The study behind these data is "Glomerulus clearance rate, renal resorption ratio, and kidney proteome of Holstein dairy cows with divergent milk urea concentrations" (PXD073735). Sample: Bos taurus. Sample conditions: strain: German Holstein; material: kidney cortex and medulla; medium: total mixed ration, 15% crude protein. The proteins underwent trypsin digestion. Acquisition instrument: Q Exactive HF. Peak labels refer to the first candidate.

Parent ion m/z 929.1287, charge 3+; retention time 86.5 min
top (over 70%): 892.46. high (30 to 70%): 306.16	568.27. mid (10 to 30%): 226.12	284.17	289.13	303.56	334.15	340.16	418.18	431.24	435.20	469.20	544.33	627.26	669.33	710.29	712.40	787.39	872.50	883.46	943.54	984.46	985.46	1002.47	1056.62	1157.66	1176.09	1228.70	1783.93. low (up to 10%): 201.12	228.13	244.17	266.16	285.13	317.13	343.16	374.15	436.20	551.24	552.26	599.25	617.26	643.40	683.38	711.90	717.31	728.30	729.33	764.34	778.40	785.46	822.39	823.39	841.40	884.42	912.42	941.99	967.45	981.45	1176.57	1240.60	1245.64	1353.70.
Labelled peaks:
  226.12 int PQ
  266.16 y2-H2O
  284.17 y2
  285.13 int FH
  306.16 a2
  334.15 b2
  340.16 int PQN
  343.16 int NEV
  431.24 y3
  435.20 b3
  469.20 int PQNE
  544.33 y4
  568.27 int PQNEV
  627.26 int PLC(triox)GHA
  643.40 y5
  683.38 y13++
  711.90 y14++
  712.40 y14++ iso1
  778.40 y15-H2O++
  785.46 y7
  787.39 y15++
  872.50 y8
  883.46 y17-H2O++
  892.46 y17++
  941.99 y18++
  943.54 y9
  984.46 b8-H2O
  1002.47 b8
  1056.62 y10
  1157.66 y11
  1176.09 y22++
  1228.70 y12
  1783.93 y17
Match: WFTPQNEVPLC(triox)GHATLASAAVLFHK
Est. probability: 90%
PTMs: trioxidation on C11
Mass error: -1.8 ppm
Bonds covered: 17 of 24
Protein match: Phenazine biosynthesis-like domain-containing protein (PBLD, Q2HJF4)
Position in protein: 69-93
Organism: Bos taurus